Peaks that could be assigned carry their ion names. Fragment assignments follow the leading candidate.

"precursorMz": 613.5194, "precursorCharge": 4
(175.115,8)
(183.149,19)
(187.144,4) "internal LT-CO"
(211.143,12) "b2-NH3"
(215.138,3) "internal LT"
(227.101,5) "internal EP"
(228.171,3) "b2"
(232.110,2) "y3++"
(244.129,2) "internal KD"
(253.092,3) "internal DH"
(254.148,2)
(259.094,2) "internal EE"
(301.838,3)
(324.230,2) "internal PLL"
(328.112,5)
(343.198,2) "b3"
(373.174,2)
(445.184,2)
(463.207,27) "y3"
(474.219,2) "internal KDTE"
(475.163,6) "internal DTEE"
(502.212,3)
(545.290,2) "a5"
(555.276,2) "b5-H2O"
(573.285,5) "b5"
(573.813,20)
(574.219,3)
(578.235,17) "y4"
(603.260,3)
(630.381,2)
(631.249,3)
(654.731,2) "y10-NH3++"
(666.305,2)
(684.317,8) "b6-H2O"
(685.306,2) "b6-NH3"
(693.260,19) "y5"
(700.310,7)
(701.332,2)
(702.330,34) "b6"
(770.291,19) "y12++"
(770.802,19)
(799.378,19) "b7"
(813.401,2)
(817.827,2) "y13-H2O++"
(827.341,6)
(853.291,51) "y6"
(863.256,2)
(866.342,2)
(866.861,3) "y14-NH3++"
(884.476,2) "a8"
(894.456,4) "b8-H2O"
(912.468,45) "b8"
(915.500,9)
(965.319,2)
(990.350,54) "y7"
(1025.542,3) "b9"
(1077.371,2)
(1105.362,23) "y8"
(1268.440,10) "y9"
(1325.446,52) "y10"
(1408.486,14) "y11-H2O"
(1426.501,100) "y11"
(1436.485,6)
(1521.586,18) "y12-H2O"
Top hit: VKDTEEPLLTGYDHC(+57.02)DDC(+57.02)QR
How sure: high, 99%
Elemental formula: C100H155N29O39S2
Monoisotopic mass: 2450.0478 Da
Backbone bonds with an ion: 15 of 19
Taxon: Sordaria macrospora
Observed mass: 2450.048 Da

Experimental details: Sample: Sordaria macrospora. Recorded for this sample: strain: R19027 (wild type); genotype: wild type; genome: PRJNA391581; material: mycelium; time: 7 days; medium: BMM liquid medium; method: trypsin digestion, pH 8. The protease here was trypsin.